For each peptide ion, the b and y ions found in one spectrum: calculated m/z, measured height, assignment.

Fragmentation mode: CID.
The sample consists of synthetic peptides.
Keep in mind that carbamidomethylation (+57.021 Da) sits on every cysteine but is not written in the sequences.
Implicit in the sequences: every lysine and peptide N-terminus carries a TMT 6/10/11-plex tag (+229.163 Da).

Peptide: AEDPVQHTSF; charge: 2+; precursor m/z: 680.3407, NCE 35
301.207,10 (b1)
354.166,10 (y3)
430.250,40 (b2)
491.225,150 (y4)
503.761,360 (b7(2+))
545.277,1000 (b3)
554.285,800 (b8(2+))
597.801,320 (b9(2+))
619.283,60 (y5)
642.330,40 (b4)
741.398,230 (b5)
815.405,430 (y7)
869.457,570 (b6)
930.432,20 (y8)
1006.516,60 (b7)

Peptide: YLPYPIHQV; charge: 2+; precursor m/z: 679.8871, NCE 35
246.145,20 (y2)
248.648,20 (y4(2+))
383.204,180 (y3)
393.234,40 (b1)
506.318,140 (b2)
557.318,350 (b7(2+))
593.341,170 (y5)
603.370,10 (b3)
621.348,1000 (b8(2+))
766.434,350 (b4)
853.457,70 (y7)
863.486,20 (b5)
966.541,20 (y8)
976.570,610 (b6)
1113.629,120 (b7)

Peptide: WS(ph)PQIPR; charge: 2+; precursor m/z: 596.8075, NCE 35
175.119,20 (y1)
272.172,230 (y2)
385.256,70 (y3)
416.250,30 (b1)
513.314,10 (y4)
583.248,140 (b2)
610.367,1000 (y5)
680.301,10 (b3)
777.365,10 (y6)
808.359,60 (b4)
921.443,250 (b5)

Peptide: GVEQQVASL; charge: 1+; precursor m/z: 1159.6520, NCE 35
386.260,50 (b2)
515.303,200 (b3)
643.361,230 (b4)
771.420,860 (b5)
870.488,1000 (b6)
941.525,970 (b7)
1028.557,600 (b8)

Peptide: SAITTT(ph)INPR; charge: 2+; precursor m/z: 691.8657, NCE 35
272.172,670 (y2)
317.202,90 (b1)
386.215,300 (y3)
388.239,120 (b2)
498.250,20 (y8(2+))
499.299,1000 (y4)
501.323,240 (b3)
533.768,10 (y9(2+))
602.371,120 (b4)
680.313,20 (y5)
703.419,70 (b5)
781.360,20 (y6)
882.408,110 (y7)
884.433,20 (b6)
995.492,160 (y8)
997.517,40 (b7)
1066.529,50 (y9)
1111.560,800 (b8)
1208.613,90 (b9)

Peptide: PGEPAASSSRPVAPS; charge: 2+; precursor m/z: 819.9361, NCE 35
274.140,10 (y3)
384.244,120 (b2)
470.261,30 (y5)
513.287,830 (b3)
515.270,30 (y11(2+))
585.309,330 (b10(2+))
610.340,40 (b4)
626.362,30 (y6)
633.836,30 (b11(2+))
656.828,30 (y14(2+))
681.377,110 (b5)
683.370,160 (b12(2+))
713.394,40 (y7)
718.888,430 (b13(2+))
752.414,130 (b6)
767.415,170 (b14(2+))
800.426,40 (y8)
839.446,60 (b7)
887.458,80 (y9)
926.478,40 (b8)
958.495,90 (y10)
1013.510,50 (b9)
1029.532,30 (y11)
1126.585,1000 (y12)
1169.611,60 (b10)
1255.628,30 (y13)
1312.649,40 (y14)
1365.732,10 (b12)
1436.770,20 (b13)

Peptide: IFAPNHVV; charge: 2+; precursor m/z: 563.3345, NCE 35
343.254,10 (b1)
354.214,10 (y3)
455.261,1000 (b6(2+))
490.323,110 (b2)
504.795,970 (b7(2+))
772.456,140 (b5)
909.514,30 (b6)

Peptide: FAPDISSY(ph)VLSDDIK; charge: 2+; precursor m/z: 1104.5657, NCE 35
376.276,340 (y1)
377.239,250 (b1)
448.276,510 (b2)
489.360,700 (y2)
509.803,10 (y7(2+))
545.328,40 (b3)
604.387,460 (y3)
631.318,10 (y8(2+))
660.355,1000 (b4)
674.834,20 (y9(2+))
718.350,30 (y10(2+))
719.414,120 (y4)
773.440,370 (b5)
774.892,150 (y11(2+))
806.446,280 (y5)
832.405,50 (y12(2+))
860.472,190 (b6)
880.931,70 (y13(2+))
919.530,210 (y6)
947.504,160 (b7)
1018.598,220 (y7)
1190.533,40 (b8)
1261.628,120 (y8)
1289.602,140 (b9)
1348.660,130 (y9)
1402.686,170 (b10)
1435.692,400 (y10)
1489.718,50 (b11)
1548.776,530 (y11)
1604.745,340 (b12)
1663.803,80 (y12)
1719.772,400 (b13)
1760.856,520 (y13)
1831.893,140 (y14)
1832.856,200 (b14)

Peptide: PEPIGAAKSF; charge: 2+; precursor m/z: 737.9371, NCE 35
327.223,10 (b1)
456.266,710 (b2)
510.308,10 (y8(2+))
553.318,40 (b3)
610.376,90 (y3)
611.882,260 (b8(2+))
655.398,330 (b9(2+))
666.402,150 (b4)
681.413,120 (y4)
723.424,80 (b5)
752.450,50 (y5)
794.461,80 (b6)
809.472,270 (y6)
865.498,70 (b7)
922.556,30 (y7)
1019.609,1000 (y8)
1148.651,40 (y9)

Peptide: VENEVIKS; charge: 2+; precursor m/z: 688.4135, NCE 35
329.239,180 (b1)
458.281,290 (b2)
463.308,280 (y2)
572.324,130 (b3)
576.392,260 (y3)
635.892,1000 (b7(2+))
675.460,250 (y4)
701.367,310 (b4)
800.435,320 (b5)
804.503,100 (y5)
913.519,270 (b6)
918.546,310 (y6)
1047.588,340 (y7)